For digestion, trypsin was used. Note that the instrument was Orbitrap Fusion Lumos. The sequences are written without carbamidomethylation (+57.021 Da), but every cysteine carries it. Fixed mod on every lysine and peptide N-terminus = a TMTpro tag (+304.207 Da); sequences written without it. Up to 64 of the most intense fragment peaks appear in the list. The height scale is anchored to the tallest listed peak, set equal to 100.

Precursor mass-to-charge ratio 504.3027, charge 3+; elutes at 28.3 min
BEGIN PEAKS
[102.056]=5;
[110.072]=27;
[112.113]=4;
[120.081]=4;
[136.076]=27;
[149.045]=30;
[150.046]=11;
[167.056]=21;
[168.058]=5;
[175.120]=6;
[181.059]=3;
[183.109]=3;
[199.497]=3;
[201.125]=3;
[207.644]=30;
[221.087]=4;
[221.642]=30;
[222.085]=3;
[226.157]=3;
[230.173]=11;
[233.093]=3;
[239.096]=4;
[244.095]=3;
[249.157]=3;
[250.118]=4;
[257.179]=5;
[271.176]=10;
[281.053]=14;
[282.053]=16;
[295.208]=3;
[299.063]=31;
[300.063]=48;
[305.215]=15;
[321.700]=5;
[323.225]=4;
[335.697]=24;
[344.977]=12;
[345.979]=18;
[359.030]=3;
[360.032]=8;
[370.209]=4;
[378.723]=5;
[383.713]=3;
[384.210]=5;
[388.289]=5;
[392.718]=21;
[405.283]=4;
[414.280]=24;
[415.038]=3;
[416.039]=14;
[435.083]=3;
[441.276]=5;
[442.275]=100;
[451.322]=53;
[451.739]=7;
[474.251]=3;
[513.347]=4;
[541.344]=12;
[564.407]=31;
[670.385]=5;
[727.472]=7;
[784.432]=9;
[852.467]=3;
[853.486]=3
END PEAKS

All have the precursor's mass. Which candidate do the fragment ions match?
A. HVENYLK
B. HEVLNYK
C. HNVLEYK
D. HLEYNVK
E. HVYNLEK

A. Compare the matched b and y ions: 12 for A, 5 for B, 3 for C, 3 for D and 5 for E.

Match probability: 99%
Identified fragments: 451.322 -> y1 +K; 564.407 -> y2 +L; 727.472 -> y3 +Y; 442.275 -> b1 +H; 221.642 -> b1^2; 541.344 -> b2 +V; 271.176 -> b2^2; 670.385 -> b3 +E; 335.697 -> b3^2; 784.432 -> b4 +N; 392.718 -> b4^2; 474.251 -> b5^2 +Y; 383.713 -> b4-H2O^2; 384.210 -> b4-NH3^2; 414.280 -> a1; 513.347 -> a2; 244.095 -> internal EN; 102.056 -> imm E; 110.072 -> imm H; 136.076 -> imm Y; 305.215 -> cleaved tag